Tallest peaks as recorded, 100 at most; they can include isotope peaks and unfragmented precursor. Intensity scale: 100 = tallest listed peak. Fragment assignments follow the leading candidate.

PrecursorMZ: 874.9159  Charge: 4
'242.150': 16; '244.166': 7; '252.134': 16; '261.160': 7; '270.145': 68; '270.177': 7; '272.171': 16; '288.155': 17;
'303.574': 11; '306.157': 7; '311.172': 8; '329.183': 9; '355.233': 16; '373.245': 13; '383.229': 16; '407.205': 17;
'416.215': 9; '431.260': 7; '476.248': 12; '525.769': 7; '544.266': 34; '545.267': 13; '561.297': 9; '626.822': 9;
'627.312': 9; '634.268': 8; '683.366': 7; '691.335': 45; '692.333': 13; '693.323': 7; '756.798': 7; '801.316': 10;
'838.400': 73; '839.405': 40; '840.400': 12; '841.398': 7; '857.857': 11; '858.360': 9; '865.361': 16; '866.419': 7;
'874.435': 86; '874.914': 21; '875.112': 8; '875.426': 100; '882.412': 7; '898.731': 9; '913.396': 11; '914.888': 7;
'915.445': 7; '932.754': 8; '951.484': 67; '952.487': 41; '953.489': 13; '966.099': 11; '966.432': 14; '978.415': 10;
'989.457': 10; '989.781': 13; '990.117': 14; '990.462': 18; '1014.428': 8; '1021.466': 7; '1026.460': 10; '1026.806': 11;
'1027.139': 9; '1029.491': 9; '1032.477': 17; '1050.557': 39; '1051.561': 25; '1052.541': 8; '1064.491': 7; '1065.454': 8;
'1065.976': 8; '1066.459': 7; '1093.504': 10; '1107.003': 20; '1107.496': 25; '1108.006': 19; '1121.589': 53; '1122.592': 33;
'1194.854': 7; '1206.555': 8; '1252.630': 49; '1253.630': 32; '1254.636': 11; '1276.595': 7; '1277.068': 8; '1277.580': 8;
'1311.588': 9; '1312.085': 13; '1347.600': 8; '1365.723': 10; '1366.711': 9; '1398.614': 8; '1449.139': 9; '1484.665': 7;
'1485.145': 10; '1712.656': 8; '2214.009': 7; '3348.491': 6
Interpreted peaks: y2 +MR at 306.157; y3 +T at 407.205; y4 +H at 544.266; y5 +F at 691.335; y6 +F at 838.400; y7 +L at 951.484; y7++ at 476.248; y8 +V at 1050.557; y8++ at 525.769; y9 +A at 1121.589; y9++ at 561.297; y10 +M at 1252.630; y10++ at 626.822; y11 +I at 1365.723; y11++ at 683.366; y24++ at 1277.068; y27++ +TAA at 1398.614; y27+++ at 932.754; y28++ +T at 1449.139; y29++ +A at 1484.665; b3 +ISS at 288.155; b32+++ at 1064.491; b3-H2O at 270.145; b4-H2O at 383.229; p++++ at 874.914; int(IQ) at 242.150; int(LF) at 261.160; int(SIQ-H2O) at 311.172; int(SIQ) at 329.183; int(SSIQ) at 416.215; y4 iso1 at 545.267; y5 iso1 at 692.333; y6 iso1 at 839.405; y7 iso1 at 952.487; y7 iso2 at 953.489; y8 iso1 at 1051.561; y9 iso1 at 1122.592; y10 iso1 at 1253.630; y10 iso2 at 1254.636; y24++ iso1 at 1277.580
First choice: ISSIQATTAAGSGHPTSCCSAAEIMAVLFFHTMR
Probability correct: 90%
Mods: none; Theoretical neutral mass: 3495.6407 Da; Mass error: -1.8 ppm; Share of listed intensity explained: 53%; Backbone bonds with an ion: 15 of 33; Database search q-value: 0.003; Source protein: Transketolase (TKT, Q6B855); Observed mass: 3495.634 Da; Order not shown by the fragments: I1-S3, I4-Q5, T8-A10, G11-E23, M33-R34

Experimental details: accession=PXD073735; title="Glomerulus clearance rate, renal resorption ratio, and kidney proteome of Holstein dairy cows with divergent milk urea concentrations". In terms of species, the sample is from Bos taurus. Sample details: strain: German Holstein; material: kidney cortex and medulla; medium: total mixed ration, 15% crude protein. The peptides come from proteins digested with trypsin. These spectra were measured on Q Exactive HF.